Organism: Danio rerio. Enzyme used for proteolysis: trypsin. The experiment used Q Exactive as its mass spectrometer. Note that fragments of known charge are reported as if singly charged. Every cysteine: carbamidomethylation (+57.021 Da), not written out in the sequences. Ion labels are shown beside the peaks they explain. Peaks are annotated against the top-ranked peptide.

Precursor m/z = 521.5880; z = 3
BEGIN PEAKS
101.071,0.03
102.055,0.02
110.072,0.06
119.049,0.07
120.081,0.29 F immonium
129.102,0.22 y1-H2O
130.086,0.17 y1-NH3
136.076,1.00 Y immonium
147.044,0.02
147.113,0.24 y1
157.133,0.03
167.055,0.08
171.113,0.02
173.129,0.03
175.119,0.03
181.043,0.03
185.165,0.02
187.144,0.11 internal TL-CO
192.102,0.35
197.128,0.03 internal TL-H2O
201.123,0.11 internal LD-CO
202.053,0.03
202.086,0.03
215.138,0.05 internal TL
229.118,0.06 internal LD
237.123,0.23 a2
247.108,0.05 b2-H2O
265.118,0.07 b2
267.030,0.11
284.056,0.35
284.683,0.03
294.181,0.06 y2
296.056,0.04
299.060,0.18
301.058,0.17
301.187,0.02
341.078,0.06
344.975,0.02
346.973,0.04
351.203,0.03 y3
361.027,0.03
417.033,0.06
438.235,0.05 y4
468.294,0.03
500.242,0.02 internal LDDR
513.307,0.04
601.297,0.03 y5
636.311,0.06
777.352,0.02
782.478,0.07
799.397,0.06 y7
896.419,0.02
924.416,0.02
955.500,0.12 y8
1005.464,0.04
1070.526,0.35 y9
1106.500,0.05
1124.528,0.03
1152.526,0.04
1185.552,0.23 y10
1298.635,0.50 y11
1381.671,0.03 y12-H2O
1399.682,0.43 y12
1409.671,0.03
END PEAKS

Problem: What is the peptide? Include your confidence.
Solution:
1. YTLDDRPTYSGFK, probability 99%